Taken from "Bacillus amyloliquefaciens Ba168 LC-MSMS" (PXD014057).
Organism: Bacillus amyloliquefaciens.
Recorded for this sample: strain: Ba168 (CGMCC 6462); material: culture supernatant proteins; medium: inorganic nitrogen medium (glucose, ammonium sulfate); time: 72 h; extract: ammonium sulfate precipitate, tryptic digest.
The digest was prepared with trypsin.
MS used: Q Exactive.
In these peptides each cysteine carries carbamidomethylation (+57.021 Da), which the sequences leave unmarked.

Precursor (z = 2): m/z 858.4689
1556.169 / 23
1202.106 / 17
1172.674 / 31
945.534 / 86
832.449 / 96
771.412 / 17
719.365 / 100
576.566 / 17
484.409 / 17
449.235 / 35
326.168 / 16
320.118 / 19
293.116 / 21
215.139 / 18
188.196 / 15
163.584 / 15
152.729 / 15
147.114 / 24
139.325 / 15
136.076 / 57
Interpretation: LTSNQNLIIGNVSSQK - 0.90
Formula: C72H126N22O26
Calculated mass: 1714.9214 Da
Precursor mass error: +1.1 ppm
Explained intensity: 62%
Protein match: Sulfite reductase [NADPH] hemoprotein beta-component (cysI, A0A291PNC2)
Neutral mass: 1714.923 Da
Order taken from the database: L1-T2, S3-Q5, N6-L7, G10-V12, S13-Q15
Peak labels: {"147.11": "y1 +K", "449.24": "y4 +SSQ", "719.37": "y7 +GNV", "832.45": "y8 +I", "945.53": "y9 +I", "1172.67": "y11 +NL", "215.14": "b2 +LT", "771.41": "b7"}